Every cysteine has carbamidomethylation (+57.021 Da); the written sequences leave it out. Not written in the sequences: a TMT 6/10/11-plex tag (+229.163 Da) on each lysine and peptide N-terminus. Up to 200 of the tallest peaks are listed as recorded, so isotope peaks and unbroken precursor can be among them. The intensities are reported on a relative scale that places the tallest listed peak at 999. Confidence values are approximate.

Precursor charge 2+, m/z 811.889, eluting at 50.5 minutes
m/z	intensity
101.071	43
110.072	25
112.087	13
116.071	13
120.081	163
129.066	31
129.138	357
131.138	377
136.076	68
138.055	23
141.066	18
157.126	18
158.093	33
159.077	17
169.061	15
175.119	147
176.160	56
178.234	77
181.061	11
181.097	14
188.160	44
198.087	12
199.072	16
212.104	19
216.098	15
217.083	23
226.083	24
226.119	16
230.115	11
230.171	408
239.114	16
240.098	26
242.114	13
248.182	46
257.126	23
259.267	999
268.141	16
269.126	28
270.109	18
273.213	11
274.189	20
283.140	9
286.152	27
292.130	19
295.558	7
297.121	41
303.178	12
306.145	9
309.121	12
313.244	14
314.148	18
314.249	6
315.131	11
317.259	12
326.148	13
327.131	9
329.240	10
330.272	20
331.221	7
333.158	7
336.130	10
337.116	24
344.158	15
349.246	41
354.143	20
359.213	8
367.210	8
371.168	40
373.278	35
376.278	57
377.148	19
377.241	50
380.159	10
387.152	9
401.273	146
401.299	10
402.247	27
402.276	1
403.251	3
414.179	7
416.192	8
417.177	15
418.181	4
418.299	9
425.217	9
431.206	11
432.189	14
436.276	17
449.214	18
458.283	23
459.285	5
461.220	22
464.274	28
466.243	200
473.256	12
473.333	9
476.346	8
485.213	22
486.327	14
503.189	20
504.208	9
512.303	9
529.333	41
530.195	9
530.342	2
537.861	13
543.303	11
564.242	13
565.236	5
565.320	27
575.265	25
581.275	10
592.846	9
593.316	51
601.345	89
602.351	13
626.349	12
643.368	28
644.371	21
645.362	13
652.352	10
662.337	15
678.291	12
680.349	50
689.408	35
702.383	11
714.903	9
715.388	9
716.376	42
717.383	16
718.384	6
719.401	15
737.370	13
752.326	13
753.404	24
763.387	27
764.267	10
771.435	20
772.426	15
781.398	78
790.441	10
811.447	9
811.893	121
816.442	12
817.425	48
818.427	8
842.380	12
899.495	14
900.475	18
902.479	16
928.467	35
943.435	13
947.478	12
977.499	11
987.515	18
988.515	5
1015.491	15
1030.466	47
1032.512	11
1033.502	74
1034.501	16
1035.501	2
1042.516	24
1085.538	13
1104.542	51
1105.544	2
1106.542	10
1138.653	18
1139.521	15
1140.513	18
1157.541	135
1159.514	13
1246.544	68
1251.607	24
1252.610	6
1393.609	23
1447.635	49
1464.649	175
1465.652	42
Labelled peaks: y1 +R at 175.119, y2 +Q at 303.178, y3 +Y at 466.243, y4 +D at 581.275, y6 +FN at 842.380, y7 +T at 943.435, y8 +S at 1030.466, y9 +E at 1159.514, y10 +S at 1246.544, b1 +F at 377.241, b2 +S at 464.274, b3 +E at 593.316, b4 +S at 680.349, b5 +T at 781.398, b6 +F at 928.467, b7 +N at 1042.516, b8 +D at 1157.541, y1-17 at 158.093, y2-17 at 286.152, y3-17 at 449.214, y4-17 at 564.242, y5-17 at 678.291, b4-18 at 662.337, b5-18 at 763.387, b8-18 at 1139.521, b8-17 at 1140.513, a1 at 349.246, a2 at 436.276, a3 at 565.320, a4 at 652.352, a5 at 753.404, a6 at 900.475, precursor(2+) at 811.893, int. FND at 377.148, immonium Q at 101.071, immonium R-17 at 112.087, immonium F at 120.081, immonium Y at 136.076, intact tag at 230.171, tag reporter at 129.138, tag reporter at 131.138
Plausible peptides:
1. FSESTFNDYQR (0.99)
Mods: only the fixed ones; Chemical formula: C69[13C]4H104N17[15N]O24; Intensity explained: 43%; Bond coverage: 10 of 10; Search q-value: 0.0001; Source protein: DNA helicase IV (helD, O32215); Protein's organism: Bacillus subtilis; Neutral mass: 1621.763 Da; Residues the ladder does not order: none

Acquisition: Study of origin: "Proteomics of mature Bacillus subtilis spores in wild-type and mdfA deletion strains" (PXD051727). Derived from Bacillus subtilis PY79. Protein digestion was performed with trypsin. These spectra were measured on Orbitrap Fusion.